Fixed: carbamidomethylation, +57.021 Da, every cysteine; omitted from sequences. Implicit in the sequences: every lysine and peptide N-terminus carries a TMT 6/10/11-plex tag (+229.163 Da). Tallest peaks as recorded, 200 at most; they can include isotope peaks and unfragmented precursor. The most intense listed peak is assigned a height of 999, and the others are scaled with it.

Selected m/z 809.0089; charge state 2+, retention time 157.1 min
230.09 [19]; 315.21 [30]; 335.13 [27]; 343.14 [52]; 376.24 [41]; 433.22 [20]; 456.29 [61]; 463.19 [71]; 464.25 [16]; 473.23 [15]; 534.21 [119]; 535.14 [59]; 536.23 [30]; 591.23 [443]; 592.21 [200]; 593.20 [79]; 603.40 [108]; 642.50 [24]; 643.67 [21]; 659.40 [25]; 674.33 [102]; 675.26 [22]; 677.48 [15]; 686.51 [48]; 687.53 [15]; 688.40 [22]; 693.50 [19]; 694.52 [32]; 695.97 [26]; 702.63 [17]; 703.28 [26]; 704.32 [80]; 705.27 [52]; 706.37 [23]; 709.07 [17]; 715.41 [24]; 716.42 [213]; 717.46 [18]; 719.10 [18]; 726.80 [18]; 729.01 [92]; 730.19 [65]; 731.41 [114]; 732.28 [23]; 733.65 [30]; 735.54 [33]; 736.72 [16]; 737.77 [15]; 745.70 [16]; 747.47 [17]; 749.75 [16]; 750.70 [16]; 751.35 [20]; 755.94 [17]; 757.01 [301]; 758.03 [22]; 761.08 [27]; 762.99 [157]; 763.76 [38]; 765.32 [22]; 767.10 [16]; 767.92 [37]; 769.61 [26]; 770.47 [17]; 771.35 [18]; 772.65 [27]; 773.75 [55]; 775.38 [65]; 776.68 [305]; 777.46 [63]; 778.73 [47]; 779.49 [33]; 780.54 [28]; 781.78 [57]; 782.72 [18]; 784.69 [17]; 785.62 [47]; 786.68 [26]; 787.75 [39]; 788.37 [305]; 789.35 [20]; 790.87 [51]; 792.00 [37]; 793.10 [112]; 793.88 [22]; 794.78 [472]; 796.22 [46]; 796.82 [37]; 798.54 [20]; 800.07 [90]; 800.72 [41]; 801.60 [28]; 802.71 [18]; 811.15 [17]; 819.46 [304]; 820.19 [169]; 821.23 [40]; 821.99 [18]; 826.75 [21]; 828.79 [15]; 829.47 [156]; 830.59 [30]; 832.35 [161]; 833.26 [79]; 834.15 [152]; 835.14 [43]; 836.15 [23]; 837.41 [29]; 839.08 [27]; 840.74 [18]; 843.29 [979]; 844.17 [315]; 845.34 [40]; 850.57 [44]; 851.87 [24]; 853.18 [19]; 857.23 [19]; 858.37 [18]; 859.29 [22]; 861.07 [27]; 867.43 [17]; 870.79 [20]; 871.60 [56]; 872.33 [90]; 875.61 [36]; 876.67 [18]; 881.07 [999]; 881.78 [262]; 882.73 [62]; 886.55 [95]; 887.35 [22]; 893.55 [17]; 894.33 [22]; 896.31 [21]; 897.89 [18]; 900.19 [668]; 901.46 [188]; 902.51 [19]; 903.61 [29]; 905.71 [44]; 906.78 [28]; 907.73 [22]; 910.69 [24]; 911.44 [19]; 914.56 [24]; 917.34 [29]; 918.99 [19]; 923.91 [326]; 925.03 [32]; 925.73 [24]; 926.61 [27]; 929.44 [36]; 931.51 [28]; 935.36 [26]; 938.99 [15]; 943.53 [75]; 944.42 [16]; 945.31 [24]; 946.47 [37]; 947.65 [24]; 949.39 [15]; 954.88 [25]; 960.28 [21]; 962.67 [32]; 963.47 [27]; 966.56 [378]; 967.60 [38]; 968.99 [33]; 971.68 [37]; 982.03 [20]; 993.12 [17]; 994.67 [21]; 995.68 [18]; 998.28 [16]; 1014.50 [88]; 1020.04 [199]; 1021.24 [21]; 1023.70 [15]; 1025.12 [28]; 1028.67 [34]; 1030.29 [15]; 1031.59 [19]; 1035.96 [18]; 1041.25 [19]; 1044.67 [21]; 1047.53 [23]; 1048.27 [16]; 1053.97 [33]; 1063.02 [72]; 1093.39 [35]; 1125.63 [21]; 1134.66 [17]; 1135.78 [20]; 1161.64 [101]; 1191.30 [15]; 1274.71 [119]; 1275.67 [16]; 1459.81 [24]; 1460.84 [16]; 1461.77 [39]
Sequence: IIFIIGGPGSGK
Match confidence: 90%
Chemical formula: C71[13C]8H131N15[15N]2O18 | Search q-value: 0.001 | Protein: Adenylate kinase isoenzyme 5 (AK5, Q9Y6K8) | Observed mass: 1616.003 Da
Marked peaks:
- 376.24: y1
- 433.22: y2
- 674.33: y5
- 731.41: y6
- 788.37: y7
- 901.46: y8
- 1014.50: y9
- 1161.64: y10
- 1274.71: y11
- 343.14: b1
- 456.29: b2
- 603.40: b3
- 716.42: b4
- 829.47: b5
- 886.55: b6
- 943.53: b7
- 315.21: a1
- 688.40: a4
- 800.07: prec-H2O++
- 675.26: y5 13C
- 717.46: b4 13C
- 732.28: y6 13C
- 789.35: y7 13C
- 830.59: b5 13C
- 902.51: y8 13C
- 944.42: b7 13C
- 1275.67: y11 13C

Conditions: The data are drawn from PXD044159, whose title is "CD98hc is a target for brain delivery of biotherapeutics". Sample source (organism): Homo sapiens. The digest was prepared with trypsin. Instrument: Orbitrap Fusion; fragmentation: CID. Fragments were measured at unit resolution, so match them within 0.5 m/z.